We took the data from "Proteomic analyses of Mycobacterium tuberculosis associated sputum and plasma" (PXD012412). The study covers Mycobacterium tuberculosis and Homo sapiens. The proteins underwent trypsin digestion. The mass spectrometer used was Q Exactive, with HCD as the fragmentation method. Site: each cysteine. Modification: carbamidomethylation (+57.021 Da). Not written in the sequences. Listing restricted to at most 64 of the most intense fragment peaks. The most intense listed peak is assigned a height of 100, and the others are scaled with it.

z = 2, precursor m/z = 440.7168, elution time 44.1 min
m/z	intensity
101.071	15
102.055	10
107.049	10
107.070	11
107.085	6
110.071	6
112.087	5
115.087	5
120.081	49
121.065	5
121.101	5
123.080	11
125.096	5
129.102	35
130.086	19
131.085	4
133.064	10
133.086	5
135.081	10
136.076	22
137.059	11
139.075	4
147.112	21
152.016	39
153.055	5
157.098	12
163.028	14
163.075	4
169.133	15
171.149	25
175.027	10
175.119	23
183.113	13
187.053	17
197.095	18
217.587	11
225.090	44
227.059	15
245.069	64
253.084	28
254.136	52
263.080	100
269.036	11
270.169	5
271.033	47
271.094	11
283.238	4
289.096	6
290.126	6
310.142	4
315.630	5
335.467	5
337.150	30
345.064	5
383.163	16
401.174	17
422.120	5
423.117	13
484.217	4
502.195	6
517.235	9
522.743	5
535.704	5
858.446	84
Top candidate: unidentified